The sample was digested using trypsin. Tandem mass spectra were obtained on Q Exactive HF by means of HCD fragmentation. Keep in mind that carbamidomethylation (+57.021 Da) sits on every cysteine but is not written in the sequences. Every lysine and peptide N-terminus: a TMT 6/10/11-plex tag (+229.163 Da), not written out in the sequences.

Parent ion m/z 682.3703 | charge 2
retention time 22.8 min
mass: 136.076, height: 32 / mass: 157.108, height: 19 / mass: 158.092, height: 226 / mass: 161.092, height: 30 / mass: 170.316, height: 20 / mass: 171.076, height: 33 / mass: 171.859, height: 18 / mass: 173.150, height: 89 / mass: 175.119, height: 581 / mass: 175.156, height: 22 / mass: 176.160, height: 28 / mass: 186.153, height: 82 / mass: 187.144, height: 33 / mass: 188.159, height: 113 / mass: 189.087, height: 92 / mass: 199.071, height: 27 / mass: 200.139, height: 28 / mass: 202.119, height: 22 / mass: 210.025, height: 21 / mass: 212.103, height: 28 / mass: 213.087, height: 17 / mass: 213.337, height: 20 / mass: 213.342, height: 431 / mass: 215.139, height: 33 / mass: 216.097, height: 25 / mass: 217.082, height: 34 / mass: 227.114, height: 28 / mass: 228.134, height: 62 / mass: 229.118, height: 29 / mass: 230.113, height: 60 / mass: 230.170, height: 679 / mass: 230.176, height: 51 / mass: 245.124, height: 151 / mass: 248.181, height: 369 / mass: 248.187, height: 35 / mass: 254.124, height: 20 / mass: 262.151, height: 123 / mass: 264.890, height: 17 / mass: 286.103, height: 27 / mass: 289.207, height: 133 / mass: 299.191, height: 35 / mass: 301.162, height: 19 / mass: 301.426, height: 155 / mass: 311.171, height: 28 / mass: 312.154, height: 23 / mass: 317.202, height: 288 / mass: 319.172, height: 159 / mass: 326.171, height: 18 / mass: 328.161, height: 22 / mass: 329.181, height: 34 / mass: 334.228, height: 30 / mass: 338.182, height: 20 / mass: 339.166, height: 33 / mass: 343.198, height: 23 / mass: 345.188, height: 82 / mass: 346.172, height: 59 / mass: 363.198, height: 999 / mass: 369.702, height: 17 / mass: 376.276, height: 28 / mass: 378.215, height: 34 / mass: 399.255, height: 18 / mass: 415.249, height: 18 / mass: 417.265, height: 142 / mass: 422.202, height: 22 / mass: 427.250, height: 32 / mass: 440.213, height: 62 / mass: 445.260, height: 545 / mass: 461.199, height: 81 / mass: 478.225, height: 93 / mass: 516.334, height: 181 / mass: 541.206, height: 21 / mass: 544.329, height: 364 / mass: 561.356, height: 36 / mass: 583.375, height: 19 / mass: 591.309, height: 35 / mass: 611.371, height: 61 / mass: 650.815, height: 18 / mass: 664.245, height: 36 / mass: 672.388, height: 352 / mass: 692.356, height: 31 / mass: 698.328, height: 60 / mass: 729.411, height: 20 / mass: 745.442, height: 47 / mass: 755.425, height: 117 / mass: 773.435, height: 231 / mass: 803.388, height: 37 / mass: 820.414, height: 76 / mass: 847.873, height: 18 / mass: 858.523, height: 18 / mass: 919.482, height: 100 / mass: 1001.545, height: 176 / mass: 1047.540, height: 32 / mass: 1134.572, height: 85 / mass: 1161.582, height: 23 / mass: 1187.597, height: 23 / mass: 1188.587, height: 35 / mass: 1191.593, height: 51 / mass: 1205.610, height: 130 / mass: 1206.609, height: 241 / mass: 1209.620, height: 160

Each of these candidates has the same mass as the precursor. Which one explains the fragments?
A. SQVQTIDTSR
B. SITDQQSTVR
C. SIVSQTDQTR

The answer is A.

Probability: 0.99
Peaks accounted for: 157.108 -> y1-18; 158.092 -> y1-17; 161.092 -> internal-TS-28; 171.076 -> internal-TS-18; 175.119 -> y1; 187.144 -> internal-TI-28; 189.087 -> internal-TS; 199.071 -> internal-DT-18; 200.139 -> internal-QV-28; 202.119 -> internal-QT-28; 212.103 -> internal-QT-18; 215.139 -> internal-TI; 217.082 -> internal-DT; 228.134 -> internal-QV; 229.118 -> internal-ID; 230.113 -> internal-QT; 230.170 -> intact tag; 245.124 -> y2-17; 262.151 -> y2; 289.207 -> a1; 311.171 -> internal-VQT-18; 317.202 -> b1; 329.181 -> internal-VQT; 343.198 -> internal-QTI; 345.188 -> y3-18; 346.172 -> y3-17; 363.198 -> y3; 417.265 -> a2; 427.250 -> b2-18; 445.260 -> b2; 461.199 -> y4-17; 478.225 -> y4; 516.334 -> a3; 544.329 -> b3; 591.309 -> y5; 672.388 -> b4; 692.356 -> y6; 745.442 -> a5; 755.425 -> b5-18; 773.435 -> b5; 803.388 -> y7-17; 820.414 -> y7; 919.482 -> y8; 1001.545 -> b7; 1047.540 -> y9